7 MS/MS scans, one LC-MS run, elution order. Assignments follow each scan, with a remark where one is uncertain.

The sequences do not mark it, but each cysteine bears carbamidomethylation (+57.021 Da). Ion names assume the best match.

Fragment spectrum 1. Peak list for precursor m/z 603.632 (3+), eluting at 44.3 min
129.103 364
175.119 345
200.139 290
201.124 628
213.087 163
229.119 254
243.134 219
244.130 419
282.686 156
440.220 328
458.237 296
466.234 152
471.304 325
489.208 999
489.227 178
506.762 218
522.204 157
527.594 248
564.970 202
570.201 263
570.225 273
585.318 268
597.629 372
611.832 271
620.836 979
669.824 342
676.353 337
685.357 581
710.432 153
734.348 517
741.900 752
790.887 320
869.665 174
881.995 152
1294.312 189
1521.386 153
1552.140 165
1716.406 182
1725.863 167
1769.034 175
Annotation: 175.119: y1+; 471.304: y4+; 669.824: y12++; 734.348: y13++; 790.887: y14++; 527.594: y14+++; 229.119: b2+; 710.432: y7-H3PO4+; 585.318: y11-H3PO4++; 620.836: y12-H3PO4++; 685.357: y13-H3PO4++; 741.900: y14-H3PO4++; 201.124: a2+; 597.629: precursor-H2O+++; 200.139: internal AK; 243.134: internal IE; 244.130: internal DK
Candidates:
1. EVIEASDKEGLS(+79.97)PAKR | fairly confident, 90%
Modified residues: phosphorylation on S12
Molecular formula: C73H126N21O30P
Monoisotopic mass: 1807.8717 Da
Observed mass: 1807.874 Da

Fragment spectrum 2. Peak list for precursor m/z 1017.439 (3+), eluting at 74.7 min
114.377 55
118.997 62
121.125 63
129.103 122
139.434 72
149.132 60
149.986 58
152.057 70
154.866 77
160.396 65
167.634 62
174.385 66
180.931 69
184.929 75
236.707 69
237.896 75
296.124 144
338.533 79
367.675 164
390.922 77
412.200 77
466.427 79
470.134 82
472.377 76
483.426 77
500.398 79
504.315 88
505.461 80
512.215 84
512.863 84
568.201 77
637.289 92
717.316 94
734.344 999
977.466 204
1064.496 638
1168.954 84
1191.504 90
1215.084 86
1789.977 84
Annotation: 637.289: y7+; 734.344: y8+; 367.675: y8++; 977.466: y11+; 1064.496: y12+; 1191.504: b11+; 717.316: y8-NH3+
Candidates:
1. EDKSPSEESTTTTS(+79.97)PESISGSVPSSGSSGR | doubtful, 35%
2. EDKS(+79.97)PSEESTTTTSPESISGSVPSSGSSGR | doubtful, 10%
3. EDKSPSEESTTTTSPES(+79.97)ISGSVPSSGSSGR | doubtful, 5%
Observed mass: 3049.295 Da

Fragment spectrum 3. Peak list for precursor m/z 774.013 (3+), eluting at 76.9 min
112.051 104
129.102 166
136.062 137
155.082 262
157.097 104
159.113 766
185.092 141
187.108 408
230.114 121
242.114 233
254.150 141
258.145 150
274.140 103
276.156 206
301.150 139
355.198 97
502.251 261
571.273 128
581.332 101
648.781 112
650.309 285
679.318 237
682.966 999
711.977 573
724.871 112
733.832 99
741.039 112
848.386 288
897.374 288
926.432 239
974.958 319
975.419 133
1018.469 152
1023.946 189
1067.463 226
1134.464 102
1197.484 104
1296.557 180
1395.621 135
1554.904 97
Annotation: 276.156: y2+; 502.251: y4+; 897.374: y15++; 975.419: y17++; 1023.946: y18++; 682.966: y18+++; 1067.463: y19++; 711.977: y19+++; 187.108: b2+; 274.140: b3+; 129.102: y1-H2O+; 258.145: y2-H2O+; 571.273: y5-H3PO4+; 1197.484: y10-H3PO4+; 1296.557: y11-H3PO4+; 648.781: y11-H3PO4++; 1395.621: y12-H3PO4+; 733.832: y13-H3PO4++; 848.386: y15-H3PO4++; 926.432: y17-H3PO4++; 974.958: y18-H3PO4++; 1018.469: y19-H3PO4++; 159.113: a2+; 155.082: internal PG; 157.097: internal GV; 185.092: internal SP; 230.114: internal TQ; 242.114: internal SPG; 254.150: internal PGV; 301.150: internal TQA; 355.198: internal PGVT
Candidates:
1. SVSPGVTQAVVEEHCAS(+79.97)PEEK | confident, 99%
Modified residues: phosphorylation on S17
Molecular formula: C93H151N26O39PS
Monoisotopic mass: 2319.0090 Da
Observed mass: 2319.017 Da

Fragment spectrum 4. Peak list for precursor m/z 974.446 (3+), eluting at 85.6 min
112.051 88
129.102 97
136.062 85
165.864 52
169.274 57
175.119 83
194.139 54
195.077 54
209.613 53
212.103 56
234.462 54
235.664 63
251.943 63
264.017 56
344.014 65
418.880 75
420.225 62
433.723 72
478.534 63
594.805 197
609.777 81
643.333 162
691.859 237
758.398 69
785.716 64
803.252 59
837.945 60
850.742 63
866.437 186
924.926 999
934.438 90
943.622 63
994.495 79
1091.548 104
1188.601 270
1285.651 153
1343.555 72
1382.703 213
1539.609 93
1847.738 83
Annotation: 175.119: y1+; 866.437: y8+; 433.723: y8++; 994.495: y9+; 1091.548: y10+; 1188.601: y11+; 594.805: y11++; 1285.651: y12+; 643.333: y12++; 1382.703: y13+; 691.859: y13++; 1539.609: b15+; 212.103: b2-H2O+; 420.225: internal PPPQ
Candidates:
1. TQS(+79.97)PEHSSPGPGPEAPPPPQPPAPEAER | doubtful, 30%
2. T(+79.97)QSPEHSSPGPGPEAPPPPQPPAPEAER | doubtful, 25%
3. TQSPEHSS(+79.97)PGPGPEAPPPPQPPAPEAER | doubtful, 20%
4. TQSPEHS(+79.97)SPGPGPEAPPPPQPPAPEAER | doubtful, 5%
Observed mass: 2920.316 Da

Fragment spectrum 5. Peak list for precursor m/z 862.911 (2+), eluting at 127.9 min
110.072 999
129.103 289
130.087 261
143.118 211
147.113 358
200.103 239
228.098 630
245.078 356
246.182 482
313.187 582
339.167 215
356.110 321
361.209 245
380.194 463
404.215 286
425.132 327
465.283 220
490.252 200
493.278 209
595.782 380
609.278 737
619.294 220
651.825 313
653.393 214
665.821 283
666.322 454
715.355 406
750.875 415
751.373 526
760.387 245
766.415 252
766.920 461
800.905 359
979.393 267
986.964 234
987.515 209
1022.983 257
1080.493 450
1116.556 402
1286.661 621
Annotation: 147.113: y1+; 404.215: y3+; 760.387: y6+; 987.515: y8+; 1116.556: y9+; 1286.661: y11+; 129.103: y1-H2O+; 130.087: y1-NH3+; 228.098: b3-H3PO4+
Candidates:
1. S(+79.97)SAIGIENIQEVQEK | tentative, 55%
2. SS(+79.97)AIGIENIQEVQEK | tentative, 40%
Observed mass: 1723.807 Da

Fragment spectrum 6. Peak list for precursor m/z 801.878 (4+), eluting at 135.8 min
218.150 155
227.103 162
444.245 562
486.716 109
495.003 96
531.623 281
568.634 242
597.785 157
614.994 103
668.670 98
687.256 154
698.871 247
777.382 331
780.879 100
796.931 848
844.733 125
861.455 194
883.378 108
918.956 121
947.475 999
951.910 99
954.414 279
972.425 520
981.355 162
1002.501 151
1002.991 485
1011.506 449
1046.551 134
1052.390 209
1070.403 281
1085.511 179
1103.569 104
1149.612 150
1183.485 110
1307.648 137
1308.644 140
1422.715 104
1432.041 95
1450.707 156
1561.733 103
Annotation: 218.150: y2+; 444.245: y4+; 1046.551: y9+; 698.871: y12++; 796.931: y14++; 531.623: y14+++; 861.455: y15++; 947.475: y17++; 1011.506: y18++; 1103.569: y20++; 1070.403: b9+; 1183.485: b10+; 1002.501: y18-H2O++; 1002.991: y18-NH3++; 687.256: b6-H3PO4+; 981.355: b8-H2O+; 972.425: b9-H3PO4+; 1052.390: b9-H2O+; 486.716: b9-H3PO4++; 1085.511: b10-H3PO4+; 777.382: precursor-H3PO4++++; 227.103: internal EP
Candidates:
1. SFS(+79.97)MHDLTAIQGDEPVGHRPYQTLPEAK | tentative, 50%
2. S(+79.97)FSMHDLTAIQGDEPVGHRPYQTLPEAK | tentative, 40%
Observed mass: 3203.483 Da

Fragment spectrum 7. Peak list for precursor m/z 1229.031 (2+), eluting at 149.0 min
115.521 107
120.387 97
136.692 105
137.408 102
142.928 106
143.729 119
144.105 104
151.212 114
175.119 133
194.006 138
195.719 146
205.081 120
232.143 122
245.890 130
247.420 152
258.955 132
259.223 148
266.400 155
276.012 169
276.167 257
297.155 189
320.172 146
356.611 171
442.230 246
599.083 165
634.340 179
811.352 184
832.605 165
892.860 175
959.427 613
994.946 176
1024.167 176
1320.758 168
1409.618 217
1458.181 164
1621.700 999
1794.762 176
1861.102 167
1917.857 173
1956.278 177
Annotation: 175.119: y1+; 276.167: y2+; 1409.618: y12+; 1621.700: y14+; 811.352: y14++; 1917.857: y17+; 959.427: y17++; 994.946: y18++; 442.230: b5-H3PO4+; 297.155: internal PAQ
Candidates:
1. S(+79.97)STLAPAQPDGTESEWTDVETR | tentative, 55%
2. SS(+79.97)TLAPAQPDGTESEWTDVETR | doubtful, 20%
3. SST(+79.97)LAPAQPDGTESEWTDVETR | doubtful, 15%
Observed mass: 2456.047 Da

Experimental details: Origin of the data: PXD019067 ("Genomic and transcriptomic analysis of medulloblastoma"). This one is from Mus musculus. Primary cerebellar neural progenitor cells, trypsin digestion, phosphopeptide analysis; nano-LC (EASY-nLC 1200, PepMap C18, 260 min gradient) on Orbitrap Fusion Lumos, data-dependent HCD MS/MS, label-free; PEAKS Studio 8.5. The sample: material: cerebellar neural progenitor cells (primary culture); extract: phosphopeptides. Protease: trypsin.